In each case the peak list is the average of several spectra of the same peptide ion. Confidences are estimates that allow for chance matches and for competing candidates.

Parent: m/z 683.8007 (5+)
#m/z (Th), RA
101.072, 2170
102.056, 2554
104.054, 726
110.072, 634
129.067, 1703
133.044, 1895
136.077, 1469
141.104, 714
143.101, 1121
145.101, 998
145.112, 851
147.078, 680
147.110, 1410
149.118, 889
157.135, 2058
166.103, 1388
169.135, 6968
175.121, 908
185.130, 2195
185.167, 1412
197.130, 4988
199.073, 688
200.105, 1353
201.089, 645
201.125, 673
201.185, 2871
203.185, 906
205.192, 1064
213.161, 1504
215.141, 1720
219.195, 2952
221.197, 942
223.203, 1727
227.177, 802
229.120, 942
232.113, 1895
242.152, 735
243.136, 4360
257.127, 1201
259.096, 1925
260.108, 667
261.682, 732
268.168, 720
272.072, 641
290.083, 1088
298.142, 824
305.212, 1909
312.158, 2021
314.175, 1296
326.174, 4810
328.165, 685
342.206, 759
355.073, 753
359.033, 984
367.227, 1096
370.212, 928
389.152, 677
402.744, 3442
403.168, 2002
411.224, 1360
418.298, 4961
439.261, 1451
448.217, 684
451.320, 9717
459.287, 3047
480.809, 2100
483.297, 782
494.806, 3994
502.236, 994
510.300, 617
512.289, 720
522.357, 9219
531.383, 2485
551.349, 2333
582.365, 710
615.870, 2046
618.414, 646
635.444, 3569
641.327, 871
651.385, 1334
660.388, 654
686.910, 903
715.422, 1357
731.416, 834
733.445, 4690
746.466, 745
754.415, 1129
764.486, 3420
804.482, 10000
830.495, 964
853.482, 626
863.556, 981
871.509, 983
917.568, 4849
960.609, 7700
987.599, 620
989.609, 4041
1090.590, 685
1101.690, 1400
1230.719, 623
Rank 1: (+304.21)-LLSDALALEAAGAQLLVLEC(+57.02)VPVELAK(+304.21) (confidence 99%)
PTMs: an iTRAQ 8-plex tag on the N-terminus, carbamidomethylation on C20 and an iTRAQ 8-plex tag on K27; Chemical formula: C140[13C]14H264N36[15N]2O45S; Calculated mass: 3413.9669 Da; Matched intensity: 49%; Bond coverage: 15 of 26; Protein: 3-methyl-2-oxobutanoate hydroxymethyltransferase (panB, P31057); Location: 163-189
Identified fragments:
101.07,Imm-Q
102.06,Imm-E
133.04,Imm-C(cam)
200.11,internal AAG
257.13,internal GAQ
261.68,y2(2+)
305.21,cleaved tag
314.18,internal ALE
326.17,internal PVE
328.17,internal AGAQ
342.21,internal VLE
370.21,internal GAQL
389.15,internal EC(+57.02)V
403.17,internal LEC(+57.02)
418.30,b1
439.26,internal PVEL
451.32,y1
480.81,y6(2+)
502.24,internal VLEC(+57.02)
510.30,internal PVELA
522.36,y2
531.38,b2
618.41,b3
635.44,y3
731.42,y10(2+)
733.45,b4
746.47,y4-18
764.49,y4
804.48,b5
863.56,y5
917.57,b6
960.61,y6
1101.69,b8
1230.72,b9

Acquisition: Sampled organism(s): Escherichia coli. The technique used to fragment the peptides was HCD.